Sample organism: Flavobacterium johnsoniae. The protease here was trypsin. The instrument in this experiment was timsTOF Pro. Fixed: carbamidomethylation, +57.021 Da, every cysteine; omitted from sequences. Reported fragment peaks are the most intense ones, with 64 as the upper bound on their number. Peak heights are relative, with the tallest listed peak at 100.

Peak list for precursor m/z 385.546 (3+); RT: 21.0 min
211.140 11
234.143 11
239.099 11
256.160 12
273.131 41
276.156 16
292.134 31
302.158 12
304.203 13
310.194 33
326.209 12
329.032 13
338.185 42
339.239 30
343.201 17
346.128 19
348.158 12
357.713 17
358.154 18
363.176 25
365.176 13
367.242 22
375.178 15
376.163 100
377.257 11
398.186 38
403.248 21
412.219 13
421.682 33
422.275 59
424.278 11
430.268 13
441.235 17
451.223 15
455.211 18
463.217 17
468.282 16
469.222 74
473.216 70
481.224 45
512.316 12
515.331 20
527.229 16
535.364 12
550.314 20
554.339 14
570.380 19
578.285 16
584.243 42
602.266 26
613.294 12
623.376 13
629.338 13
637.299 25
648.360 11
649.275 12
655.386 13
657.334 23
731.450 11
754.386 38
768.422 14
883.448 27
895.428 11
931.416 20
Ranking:
1. LKPITEPHYG, firm
Modified residues: none
Matched intensity: 27%
Bond coverage: 5 of 9
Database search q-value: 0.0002
From protein: Ammonium transporter (SAMN05444388_101608, A0A1M5GXH6)
Residues: 451-460
Species: Flavobacterium johnsoniae
Order not shown by the fragments: L1-P3, I4-T5, Y9-G10
Ions assigned: y2 = 239.099, b3 = 339.239, y3-H2O = 358.154, y3 = 376.163, int(PHY) = 398.186, int(PITE) = 441.235, y4 = 473.216, int(EPHY) = 527.229, b5-H2O = 535.364, y5-H2O = 584.243, y5 = 602.266, y8-H2O = 895.428